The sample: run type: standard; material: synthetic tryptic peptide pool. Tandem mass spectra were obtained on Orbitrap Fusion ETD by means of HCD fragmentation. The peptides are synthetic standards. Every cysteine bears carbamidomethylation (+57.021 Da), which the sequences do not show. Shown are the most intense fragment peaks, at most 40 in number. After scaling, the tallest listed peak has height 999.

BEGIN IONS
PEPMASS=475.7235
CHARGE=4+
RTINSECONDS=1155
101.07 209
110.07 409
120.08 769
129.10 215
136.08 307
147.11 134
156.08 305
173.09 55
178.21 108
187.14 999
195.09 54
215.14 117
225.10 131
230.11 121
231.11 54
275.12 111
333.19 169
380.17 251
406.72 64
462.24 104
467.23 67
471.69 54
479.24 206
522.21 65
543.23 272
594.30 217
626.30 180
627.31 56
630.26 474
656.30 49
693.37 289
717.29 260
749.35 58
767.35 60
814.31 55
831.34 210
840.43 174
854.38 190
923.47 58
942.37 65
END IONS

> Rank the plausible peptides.
TIGHGQVFTQNSSYSHH (very strong)

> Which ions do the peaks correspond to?
101.07 = immonium Q; 110.07 = immonium H; 120.08 = immonium F; 136.08 = immonium Y; 156.08 = y1+; 187.14 = a2+; 195.09 = internal-GH; 215.14 = b2+; 225.10 = internal-SH; 230.11 = internal-TQ; 275.12 = y2-H2O+; 380.17 = y3+; 462.24 = b9-H2O++; 471.69 = y8-NH3++; 522.21 = y9-NH3++; 543.23 = y4+; 594.30 = b6+; 630.26 = y5+; 693.37 = b7+; 717.29 = y6+; 814.31 = y7-NH3+; 831.34 = y7+; 840.43 = b8+; 923.47 = b9-H2O+; 942.37 = y8-NH3+

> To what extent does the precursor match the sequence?
We calculate m/z 475.7238, so the error is -0.6 ppm.

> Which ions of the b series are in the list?
b2, b6, b7 and b8.